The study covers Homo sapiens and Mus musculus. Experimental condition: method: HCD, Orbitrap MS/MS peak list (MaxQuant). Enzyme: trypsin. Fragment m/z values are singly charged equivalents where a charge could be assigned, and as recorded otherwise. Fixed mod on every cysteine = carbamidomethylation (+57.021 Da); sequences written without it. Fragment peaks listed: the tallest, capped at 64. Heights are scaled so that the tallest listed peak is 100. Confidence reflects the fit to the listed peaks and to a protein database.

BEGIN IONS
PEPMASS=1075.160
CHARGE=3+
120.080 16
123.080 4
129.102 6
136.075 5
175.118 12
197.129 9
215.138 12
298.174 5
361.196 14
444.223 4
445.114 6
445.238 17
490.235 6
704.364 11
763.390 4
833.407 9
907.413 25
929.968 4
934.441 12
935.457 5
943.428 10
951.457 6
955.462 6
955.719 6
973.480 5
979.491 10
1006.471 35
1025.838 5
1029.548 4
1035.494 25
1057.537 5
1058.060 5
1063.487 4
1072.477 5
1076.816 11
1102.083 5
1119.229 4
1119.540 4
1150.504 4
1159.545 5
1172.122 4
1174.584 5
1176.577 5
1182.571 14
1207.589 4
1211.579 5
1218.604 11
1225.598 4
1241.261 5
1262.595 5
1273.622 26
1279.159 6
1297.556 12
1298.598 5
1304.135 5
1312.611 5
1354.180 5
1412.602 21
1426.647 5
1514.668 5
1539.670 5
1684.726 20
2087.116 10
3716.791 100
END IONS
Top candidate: DGKTQDYVVGFTDLGNTDDFTTETLEWR
Reliability: 0.90
Mods: none | Calculated monoisotopic mass: 3222.4629 Da | Intensity explained: 38% | Residues the ladder does not order: D1-V8, F11-D13, G15-T17, T24-L25
Ions assigned: y(1) = 175.118; y(2) = 361.196; y(3) = 490.235; y(5) = 704.364; y(6) = 833.407; y(7) = 934.441; y(8) = 1035.494; y(9) = 1182.571; y(11) = 1412.602; y(14) = 1684.726; b(8) = 907.413; b(9) = 1006.471; b(10) = 1063.487; b(13) = 1426.647; y(18)-NH3++ = 1072.477; y(20)-NH3++ = 1150.504; imm. F = 120.080; imm. Y = 136.075